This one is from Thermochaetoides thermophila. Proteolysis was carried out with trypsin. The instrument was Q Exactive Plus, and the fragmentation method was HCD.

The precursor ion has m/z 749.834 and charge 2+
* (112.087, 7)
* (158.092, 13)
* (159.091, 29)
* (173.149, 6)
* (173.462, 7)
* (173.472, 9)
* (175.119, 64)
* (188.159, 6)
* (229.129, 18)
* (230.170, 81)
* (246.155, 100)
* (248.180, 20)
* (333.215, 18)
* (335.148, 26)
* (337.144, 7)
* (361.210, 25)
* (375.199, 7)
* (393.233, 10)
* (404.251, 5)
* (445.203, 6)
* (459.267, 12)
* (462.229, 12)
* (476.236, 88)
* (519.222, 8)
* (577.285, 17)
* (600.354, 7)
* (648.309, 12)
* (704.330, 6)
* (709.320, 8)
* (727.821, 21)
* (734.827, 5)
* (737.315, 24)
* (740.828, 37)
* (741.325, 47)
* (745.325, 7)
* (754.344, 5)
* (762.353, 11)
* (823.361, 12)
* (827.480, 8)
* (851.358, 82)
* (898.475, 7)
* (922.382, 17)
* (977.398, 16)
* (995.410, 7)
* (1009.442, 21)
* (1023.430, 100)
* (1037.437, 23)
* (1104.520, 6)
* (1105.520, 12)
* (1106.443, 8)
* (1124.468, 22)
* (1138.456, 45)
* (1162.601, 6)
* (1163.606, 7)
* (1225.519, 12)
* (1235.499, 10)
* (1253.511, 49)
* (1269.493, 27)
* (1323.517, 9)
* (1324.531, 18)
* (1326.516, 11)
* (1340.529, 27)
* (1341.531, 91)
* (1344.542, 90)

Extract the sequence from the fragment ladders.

The precursor ion (m/z 749.834, charge 2+) has a neutral mass of 1497.653 Da.

y series | from C-terminus | start H2O + H+ (19.018):
y1 175.119: +156.101 = R
y2 246.155: +71.036 = A
y3 375.199: +129.044 = E
y4 462.229: +87.030 = S
y5 648.309: +186.080 = W
y6 762.353: +114.044 = N
y7 922.382: +160.029 = C(+57.02)
y8 1023.430: +101.048 = T
y9 1138.456: +115.026 = D
Subtract the last y ion from the whole peptide (MH+): 360.20 = M with the terminal +229.16

We read the b series from the N-terminus, starting from a proton (1.007):
b1 361.210: +360.203 = M with the terminal +229.16
b2 476.236: +115.026 = D
b3 577.285: +101.049 = T
b4 737.315: +160.030 = C(+57.02)
b5 851.358: +114.043 = N
b6 1037.437: +186.079 = W
b7 1124.468: +87.031 = S
b8 1253.511: +129.043 = E
Difference between MH+ less water and the last b ion: 227.14 = perhaps A + R, or L/I + N, or Q + V (order unknown)

(tmt)-MDTC(cam)NWSEAR matches; calculated mass 1497.654 Da.

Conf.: confident
Assigned peaks:
y2	246.155
y8	1023.430
b2	476.236
b5	851.358
intact tag	230.170
y1	175.119
b8	1253.511
prec-NH3^2+	741.325
y9	1138.456
prec-H2O^2+	740.828
immonium W	159.091
b1	361.210
b4	737.315
b6	1037.437
b7	1124.468
a6	1009.442
y2-NH3	229.129
a1	333.215
y7	922.382
b3	577.285
y1-NH3	158.092
y5	648.309
a5	823.361
y4	462.229
a8	1225.519
y6	762.353
b8-H2O	1235.499
a4	709.320
y6-NH3	745.325
immonium R-NH3	112.087
y3	375.199
y4-NH3	445.203